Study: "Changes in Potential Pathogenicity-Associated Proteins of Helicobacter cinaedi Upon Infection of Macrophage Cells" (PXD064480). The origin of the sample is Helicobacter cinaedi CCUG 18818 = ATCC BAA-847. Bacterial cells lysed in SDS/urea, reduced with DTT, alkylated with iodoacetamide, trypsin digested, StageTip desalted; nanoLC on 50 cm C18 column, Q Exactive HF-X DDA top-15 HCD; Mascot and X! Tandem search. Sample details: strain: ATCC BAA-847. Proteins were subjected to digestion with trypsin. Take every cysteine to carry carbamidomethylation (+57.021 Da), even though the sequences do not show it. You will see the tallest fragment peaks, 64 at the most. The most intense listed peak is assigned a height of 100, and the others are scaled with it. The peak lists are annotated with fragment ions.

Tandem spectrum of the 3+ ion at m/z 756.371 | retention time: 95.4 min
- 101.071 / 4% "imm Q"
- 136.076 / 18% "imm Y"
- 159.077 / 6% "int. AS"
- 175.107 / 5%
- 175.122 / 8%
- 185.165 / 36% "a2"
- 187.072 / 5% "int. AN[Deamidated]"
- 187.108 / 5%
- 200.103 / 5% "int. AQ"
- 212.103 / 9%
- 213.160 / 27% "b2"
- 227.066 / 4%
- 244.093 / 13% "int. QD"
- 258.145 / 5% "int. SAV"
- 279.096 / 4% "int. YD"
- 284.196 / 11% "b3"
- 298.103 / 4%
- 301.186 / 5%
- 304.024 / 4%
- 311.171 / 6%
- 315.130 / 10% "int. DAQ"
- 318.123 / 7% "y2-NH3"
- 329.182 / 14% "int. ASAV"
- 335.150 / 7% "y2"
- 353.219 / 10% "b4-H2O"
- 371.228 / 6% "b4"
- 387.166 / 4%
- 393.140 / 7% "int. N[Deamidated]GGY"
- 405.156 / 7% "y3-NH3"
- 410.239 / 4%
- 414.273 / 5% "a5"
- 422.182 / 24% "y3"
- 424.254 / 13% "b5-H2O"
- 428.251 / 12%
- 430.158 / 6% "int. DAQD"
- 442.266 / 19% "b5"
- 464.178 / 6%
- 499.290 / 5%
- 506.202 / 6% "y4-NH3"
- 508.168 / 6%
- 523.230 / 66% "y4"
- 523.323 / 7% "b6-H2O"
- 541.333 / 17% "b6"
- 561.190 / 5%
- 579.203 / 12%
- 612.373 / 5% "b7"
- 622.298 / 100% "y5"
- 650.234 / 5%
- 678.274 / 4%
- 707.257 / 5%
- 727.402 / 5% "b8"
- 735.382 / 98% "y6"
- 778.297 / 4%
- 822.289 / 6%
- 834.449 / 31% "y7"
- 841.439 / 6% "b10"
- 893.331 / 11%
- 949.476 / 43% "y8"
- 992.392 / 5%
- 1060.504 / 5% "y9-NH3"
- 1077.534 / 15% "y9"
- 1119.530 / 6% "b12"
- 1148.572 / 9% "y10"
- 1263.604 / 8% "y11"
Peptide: VIASAVAN[Deamidated]GGYDAQDVIVTSCR
Estimated confidence: 0.98
Modifications: deamidation on N8 | Chemical formula: C95H155N27O35S | Theoretical neutral mass: 2266.0900 Da | Bond coverage: 18 of 21 | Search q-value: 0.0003 | Species: Helicobacter cinaedi | Measured neutral mass: 2266.091 Da | Residues whose order the peaks leave open: V1-I2, C21-R22